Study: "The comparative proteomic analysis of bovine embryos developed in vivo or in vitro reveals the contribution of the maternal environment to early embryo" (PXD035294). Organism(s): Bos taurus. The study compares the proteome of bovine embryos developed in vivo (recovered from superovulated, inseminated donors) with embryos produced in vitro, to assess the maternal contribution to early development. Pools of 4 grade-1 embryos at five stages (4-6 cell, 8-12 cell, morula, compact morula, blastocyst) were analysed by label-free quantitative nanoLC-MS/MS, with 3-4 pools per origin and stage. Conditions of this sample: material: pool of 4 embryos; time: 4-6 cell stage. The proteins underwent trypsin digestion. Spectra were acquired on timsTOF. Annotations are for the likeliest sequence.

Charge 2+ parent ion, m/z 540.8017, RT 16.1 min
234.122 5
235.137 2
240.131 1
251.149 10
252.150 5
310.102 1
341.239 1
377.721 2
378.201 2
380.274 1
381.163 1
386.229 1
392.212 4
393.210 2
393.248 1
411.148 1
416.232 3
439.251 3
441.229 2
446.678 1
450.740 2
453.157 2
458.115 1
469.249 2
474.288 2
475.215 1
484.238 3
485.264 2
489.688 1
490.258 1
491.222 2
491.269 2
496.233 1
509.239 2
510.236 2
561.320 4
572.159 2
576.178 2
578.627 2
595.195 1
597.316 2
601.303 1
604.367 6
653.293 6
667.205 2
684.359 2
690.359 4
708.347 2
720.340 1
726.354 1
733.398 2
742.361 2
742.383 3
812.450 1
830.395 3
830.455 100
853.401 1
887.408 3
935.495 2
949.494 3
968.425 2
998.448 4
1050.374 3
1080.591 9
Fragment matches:
  392.212 y4+
  604.367 y6+
  733.398 y7+
  830.455 y8+
  251.149 b2+
  812.450 y8-H2O+
  949.494 y9-H2O+
  439.251 int(PELV)
Match: IHPELVTGSK (prob. 0.90)
Monoisotopic mass: 1079.5975 Da; Share of listed intensity explained: 51%; Bonds covered: 4 of 9; Source protein: TSC complex subunit 1 (TSC1, A0AAA9SWW0); Residues: 229-238; Taxon: Bos taurus; Precursor neutral mass: 1079.589 Da; Order taken from the database: I1-H2, L5-V6, T7-K10